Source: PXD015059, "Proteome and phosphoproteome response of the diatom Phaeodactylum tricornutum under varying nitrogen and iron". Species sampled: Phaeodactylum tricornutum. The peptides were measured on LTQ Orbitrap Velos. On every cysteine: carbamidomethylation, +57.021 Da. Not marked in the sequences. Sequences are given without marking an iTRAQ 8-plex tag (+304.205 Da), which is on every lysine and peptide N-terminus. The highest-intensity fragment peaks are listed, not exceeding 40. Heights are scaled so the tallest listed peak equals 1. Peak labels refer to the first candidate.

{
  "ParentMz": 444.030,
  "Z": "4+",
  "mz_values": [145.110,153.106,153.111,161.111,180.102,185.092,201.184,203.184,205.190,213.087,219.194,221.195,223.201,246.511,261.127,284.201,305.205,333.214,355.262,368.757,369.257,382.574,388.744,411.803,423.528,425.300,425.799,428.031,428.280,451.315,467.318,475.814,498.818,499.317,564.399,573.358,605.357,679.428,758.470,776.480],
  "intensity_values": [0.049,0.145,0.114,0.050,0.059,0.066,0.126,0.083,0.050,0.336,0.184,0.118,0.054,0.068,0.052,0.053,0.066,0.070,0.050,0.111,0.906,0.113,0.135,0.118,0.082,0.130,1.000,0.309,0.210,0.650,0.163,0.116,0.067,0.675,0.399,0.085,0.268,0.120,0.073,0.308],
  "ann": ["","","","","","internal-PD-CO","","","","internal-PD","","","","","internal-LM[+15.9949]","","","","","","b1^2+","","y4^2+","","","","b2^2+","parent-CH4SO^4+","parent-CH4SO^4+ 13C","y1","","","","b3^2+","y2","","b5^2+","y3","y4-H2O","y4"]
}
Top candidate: KLM[+15.9949]PDLK
Confidence: confident, 99%
Other possibilities: n/a
Mods: oxidation on M3
Backbone bonds with an ion: 6 of 6